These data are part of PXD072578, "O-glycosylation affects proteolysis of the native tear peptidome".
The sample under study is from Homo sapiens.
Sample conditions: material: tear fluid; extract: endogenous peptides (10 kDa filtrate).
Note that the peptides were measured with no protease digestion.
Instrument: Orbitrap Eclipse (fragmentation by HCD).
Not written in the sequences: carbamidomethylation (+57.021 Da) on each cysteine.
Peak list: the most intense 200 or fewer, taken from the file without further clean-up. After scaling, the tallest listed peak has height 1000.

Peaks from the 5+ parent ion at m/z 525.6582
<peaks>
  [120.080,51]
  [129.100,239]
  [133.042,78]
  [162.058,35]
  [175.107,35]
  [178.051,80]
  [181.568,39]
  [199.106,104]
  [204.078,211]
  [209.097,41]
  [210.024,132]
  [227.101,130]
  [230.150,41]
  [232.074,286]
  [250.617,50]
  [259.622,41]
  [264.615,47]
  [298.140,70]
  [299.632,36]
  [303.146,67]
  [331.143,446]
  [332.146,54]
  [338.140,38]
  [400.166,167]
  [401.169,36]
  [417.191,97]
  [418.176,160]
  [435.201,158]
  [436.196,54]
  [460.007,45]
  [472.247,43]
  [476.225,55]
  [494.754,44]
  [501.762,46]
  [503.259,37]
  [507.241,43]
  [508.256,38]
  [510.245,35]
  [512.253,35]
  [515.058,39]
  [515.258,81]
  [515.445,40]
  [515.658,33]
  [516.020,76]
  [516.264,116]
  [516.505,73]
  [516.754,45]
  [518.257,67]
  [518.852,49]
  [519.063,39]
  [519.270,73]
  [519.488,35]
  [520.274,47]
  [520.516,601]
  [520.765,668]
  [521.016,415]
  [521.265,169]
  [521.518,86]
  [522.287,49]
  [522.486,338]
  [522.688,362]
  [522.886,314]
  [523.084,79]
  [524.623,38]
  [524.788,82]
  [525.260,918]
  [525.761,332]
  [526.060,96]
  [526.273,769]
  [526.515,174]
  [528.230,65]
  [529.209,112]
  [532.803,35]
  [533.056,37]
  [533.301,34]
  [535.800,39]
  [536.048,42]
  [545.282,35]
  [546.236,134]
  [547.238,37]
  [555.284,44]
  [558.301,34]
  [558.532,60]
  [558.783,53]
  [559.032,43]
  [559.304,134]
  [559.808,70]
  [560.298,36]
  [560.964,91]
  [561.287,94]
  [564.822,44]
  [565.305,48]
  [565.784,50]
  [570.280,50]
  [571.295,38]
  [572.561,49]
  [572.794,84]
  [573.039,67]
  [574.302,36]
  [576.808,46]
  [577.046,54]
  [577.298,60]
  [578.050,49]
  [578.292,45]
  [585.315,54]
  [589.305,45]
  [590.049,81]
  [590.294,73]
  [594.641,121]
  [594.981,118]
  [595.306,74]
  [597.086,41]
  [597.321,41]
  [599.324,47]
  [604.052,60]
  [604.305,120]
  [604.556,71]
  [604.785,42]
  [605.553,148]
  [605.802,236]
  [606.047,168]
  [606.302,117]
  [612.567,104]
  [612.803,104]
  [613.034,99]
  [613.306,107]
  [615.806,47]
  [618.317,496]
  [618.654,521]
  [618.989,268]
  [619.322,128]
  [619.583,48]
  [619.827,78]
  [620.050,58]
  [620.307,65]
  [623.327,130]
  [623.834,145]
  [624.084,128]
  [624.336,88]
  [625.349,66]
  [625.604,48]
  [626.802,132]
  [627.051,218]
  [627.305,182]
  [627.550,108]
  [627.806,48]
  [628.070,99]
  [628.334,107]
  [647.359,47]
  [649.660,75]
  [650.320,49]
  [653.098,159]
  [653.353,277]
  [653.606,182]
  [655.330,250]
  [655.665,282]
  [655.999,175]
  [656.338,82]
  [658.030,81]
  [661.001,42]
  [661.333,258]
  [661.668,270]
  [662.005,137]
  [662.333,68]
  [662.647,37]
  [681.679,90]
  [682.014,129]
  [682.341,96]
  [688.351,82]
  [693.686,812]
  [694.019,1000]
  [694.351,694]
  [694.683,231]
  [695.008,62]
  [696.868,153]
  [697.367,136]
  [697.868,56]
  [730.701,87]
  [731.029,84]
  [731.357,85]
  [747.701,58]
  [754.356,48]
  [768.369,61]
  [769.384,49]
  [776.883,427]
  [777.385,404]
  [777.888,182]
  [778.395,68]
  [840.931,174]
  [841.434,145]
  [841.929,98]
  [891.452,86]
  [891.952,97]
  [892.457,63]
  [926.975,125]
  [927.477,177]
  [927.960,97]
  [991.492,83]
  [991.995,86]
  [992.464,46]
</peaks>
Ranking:
  CAVSQPEATKCFQWQRNMRKV [0.99]
Modifications: only the fixed ones
Mass error: -0.9 ppm
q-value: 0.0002
Species: Homo sapiens
Neutral mass: 2623.255 Da
Residues whose order the peaks leave open: C1-A2, W14-R16, N17-V21
Peak assignments:
immonium F 120.08
a1 133.04
a2 204.08
b2 232.07
PEA internal 298.14
a3 303.15
b3 331.14
b3 13C 332.15
b4-18 400.17
b4-18 13C 401.17
b4 418.18
y11^3 518.26
b5-18 528.23
b5-17 529.21
b5 546.24
b5 13C 547.24
y8^2 559.30
y8^2 13C 559.81
y12^3 560.96
y13^3 594.64
y14^3 618.32
y14^3 13C 618.65
y14^3 13C2 618.99
y14^3 13C3 619.32
y9^2 623.33
y9^2 13C 623.83
y9^2 13C2 624.34
y5 647.36
y15^3 661.33
y15^3 13C 661.67
y15^3 13C2 662.01
y10-17^2 688.35
y16^3 693.69
y16^3 13C 694.02
y16^3 13C2 694.35
y16^3 13C3 694.68
y10^2 696.87
y10^2 13C 697.37
y10^2 13C2 697.87
y11-17^2 768.37
y11^2 776.88
y11^2 13C 777.39
y11^2 13C2 777.89
y11^2 13C3 778.40
y12^2 840.93
y12^2 13C 841.43
y12^2 13C2 841.93
y13^2 891.45
y13^2 13C 891.95
y13^2 13C2 892.46
y14^2 926.98
y14^2 13C 927.48
y15^2 991.49
y15^2 13C 992.00